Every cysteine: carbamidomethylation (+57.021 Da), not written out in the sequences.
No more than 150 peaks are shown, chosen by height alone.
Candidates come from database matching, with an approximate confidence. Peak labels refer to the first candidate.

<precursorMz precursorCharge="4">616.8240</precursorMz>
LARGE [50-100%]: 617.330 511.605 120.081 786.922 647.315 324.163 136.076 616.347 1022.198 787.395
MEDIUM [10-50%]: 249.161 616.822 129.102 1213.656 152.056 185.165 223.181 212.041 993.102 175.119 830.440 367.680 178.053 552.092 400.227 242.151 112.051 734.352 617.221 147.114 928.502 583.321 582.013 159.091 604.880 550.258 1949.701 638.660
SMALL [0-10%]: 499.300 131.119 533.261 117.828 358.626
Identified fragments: 175.119: y1 +R, 550.258: y4 +DM(+15.99)I, 647.315: y5 +P, 324.163: y5^2, 734.352: y6 +S, 367.680: y6^2, 830.440: b15^2, 583.321: y5-64, 1213.656: y11-17, 616.822: prec^4, 120.081: imm(F)
Candidates, best first:
- AQTKTEEFDAIKIALASPDM(+15.99)IR | uncertain
Precursor neutral mass: 2463.267 Da

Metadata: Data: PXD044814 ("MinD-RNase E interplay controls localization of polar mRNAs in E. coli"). The sample is from Escherichia coli. Minicells purified and lysed; anti-GFP pull-down of MS2-GFP-bound mRNA-protein complexes; on-bead trypsin digestion, C18 stage tips; nano-UPLC (Easy-nLC1000) 240-min gradient on Q Exactive Plus, HCD; MaxQuant/Perseus analysis. Sample details: strain: chi1488 (minicell-producing); material: minicells (cell poles); extract: anti-GFP pull-down of MS2-GFP-bound RNA, on-bead tryptic digest. The proteins had been digested by trypsin. Instrument of acquisition: Q Exactive Plus. Fragments with a clear isotope pattern were recalculated as singly charged ions.